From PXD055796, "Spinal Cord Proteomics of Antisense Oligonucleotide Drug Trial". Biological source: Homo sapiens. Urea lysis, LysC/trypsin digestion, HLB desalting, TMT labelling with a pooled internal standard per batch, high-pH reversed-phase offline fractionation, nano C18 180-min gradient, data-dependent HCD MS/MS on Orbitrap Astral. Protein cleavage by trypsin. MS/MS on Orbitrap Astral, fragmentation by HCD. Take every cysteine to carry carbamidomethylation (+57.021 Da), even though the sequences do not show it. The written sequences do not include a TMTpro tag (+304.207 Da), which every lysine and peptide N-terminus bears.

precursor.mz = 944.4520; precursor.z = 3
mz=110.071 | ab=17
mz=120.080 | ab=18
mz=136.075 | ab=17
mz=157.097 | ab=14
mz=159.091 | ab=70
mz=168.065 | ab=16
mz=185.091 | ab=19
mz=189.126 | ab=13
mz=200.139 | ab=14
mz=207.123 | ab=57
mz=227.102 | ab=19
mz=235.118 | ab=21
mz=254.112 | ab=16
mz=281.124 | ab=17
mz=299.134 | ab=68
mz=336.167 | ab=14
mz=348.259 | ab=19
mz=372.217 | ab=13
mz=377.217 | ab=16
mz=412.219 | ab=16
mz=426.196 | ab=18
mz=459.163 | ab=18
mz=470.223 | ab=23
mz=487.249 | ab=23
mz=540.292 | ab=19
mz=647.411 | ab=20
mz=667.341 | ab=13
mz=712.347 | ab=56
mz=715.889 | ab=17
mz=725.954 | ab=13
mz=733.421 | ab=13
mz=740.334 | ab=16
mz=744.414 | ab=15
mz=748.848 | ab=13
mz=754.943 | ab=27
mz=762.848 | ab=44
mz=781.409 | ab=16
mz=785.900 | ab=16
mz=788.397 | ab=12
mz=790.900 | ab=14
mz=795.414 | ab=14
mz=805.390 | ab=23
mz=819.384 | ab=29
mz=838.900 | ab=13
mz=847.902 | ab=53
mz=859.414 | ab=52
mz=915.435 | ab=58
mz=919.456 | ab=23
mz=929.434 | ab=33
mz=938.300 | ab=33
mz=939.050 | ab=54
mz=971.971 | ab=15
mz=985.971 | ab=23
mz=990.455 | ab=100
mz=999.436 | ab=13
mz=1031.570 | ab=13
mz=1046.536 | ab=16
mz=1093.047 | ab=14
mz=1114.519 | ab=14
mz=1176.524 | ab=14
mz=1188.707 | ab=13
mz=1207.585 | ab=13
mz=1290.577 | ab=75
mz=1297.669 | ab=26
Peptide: DYEFMWNPHLGYILTCPSNLG
Confidence: 0.99
Could also be: none
Mods: only the fixed ones; Molecular formula: C124[13C]7H188N28[15N]2O36S2; Monoisotopic mass: 2830.3419 Da; Intensity explained: 57%; Protein match: Creatine kinase B-type (CKB, P12277); Residues: 268-288; Organism: Homo sapiens; Measured neutral mass: 2830.334 Da; Order not fixed by the main ion series: D1-E3, P8-H9, L14-T15, P17-N19, L20-G21
Fragment matches:
110.071  immonium H
120.080  immonium F
136.075  immonium Y
157.097  int. PS-CO
159.091  immonium W
185.091  int. PS
189.126  y2
207.123  int. PH-CO
235.118  int. PH
281.124  int. PSN-H2O
299.134  int. PSN
412.219  int. PSNL
459.163  int. CPSN
470.223  y5-NH3
487.249  y5
712.347  b3
762.848  b9++
819.384  b10++
838.900  b11-H2O++
847.902  b11++
859.414  b4
929.434  b12++
985.971  b13++
990.455  b5
1093.047  b15++
1176.524  b6
1290.577  b7